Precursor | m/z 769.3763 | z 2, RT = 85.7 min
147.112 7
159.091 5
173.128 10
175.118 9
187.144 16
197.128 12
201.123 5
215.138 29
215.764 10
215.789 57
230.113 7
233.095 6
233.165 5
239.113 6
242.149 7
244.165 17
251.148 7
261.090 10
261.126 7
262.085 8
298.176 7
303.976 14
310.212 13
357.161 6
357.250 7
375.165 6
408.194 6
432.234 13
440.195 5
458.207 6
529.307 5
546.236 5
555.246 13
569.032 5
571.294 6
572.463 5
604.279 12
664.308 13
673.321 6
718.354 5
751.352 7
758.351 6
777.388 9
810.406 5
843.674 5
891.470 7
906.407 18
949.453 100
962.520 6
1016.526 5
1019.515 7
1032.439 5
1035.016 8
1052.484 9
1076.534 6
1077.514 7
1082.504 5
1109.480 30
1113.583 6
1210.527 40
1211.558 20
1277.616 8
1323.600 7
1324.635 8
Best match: LTITC(+57.02)PTFGDWAR 0.99
Modifications: carbamidomethylation on C5
Formula: C69H104N18O20S
Calculated mass: 1536.7395 Da
Precursor mass error: -0.9 ppm
Bond coverage: 8 of 12
Protein's organism: Bos taurus
Peaks accounted for:
147.112 7 ?
159.091 5 immonium W
173.128 10 ?
175.118 9 y1
187.144 16 a2
197.128 12 b2-18
201.123 5 ?
215.138 29 b2
215.764 10 ?
215.789 57 ?
230.113 7 ?
233.095 6 ?
233.165 5 ?
239.113 6 ?
242.149 7 ?
244.165 17 ?
251.148 7 ?
261.090 10 ?
261.126 7 ?
262.085 8 internal-TC(+57.02)
298.176 7 ?
303.976 14 ?
310.212 13 b3-18
357.161 6 internal-ITC(+57.02)-18
357.250 7 ?
375.165 6 internal-ITC(+57.02)
408.194 6 ?
432.234 13 y3
440.195 5 ?
458.207 6 ?
529.307 5 ?
546.236 5 y9-18^2
555.246 13 y9^2
569.032 5 ?
571.294 6 b5-18
572.463 5 ?
604.279 12 y5
664.308 13 ?
673.321 6 ?
718.354 5 ?
751.352 7 y6
758.351 6 ?
777.388 9 ?
810.406 5 ?
843.674 5 ?
891.470 7 ?
906.407 18 ?
949.453 100 y8
962.520 6 ?
1016.526 5 ?
1019.515 7 ?
1032.439 5 ?
1035.016 8 ?
1052.484 9 ?
1076.534 6 ?
1077.514 7 ?
1082.504 5 ?
1109.480 30 y9
1113.583 6 ?
1210.527 40 y10
1211.558 20 ?
1277.616 8 ?
1323.600 7 y11
1324.635 8 ?

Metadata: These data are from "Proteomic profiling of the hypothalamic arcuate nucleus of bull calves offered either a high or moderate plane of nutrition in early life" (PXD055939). This one is from Bos taurus. The peptides result from digestion with trypsin. Tandem mass spectra were obtained on Q Exactive HF by means of HCD fragmentation.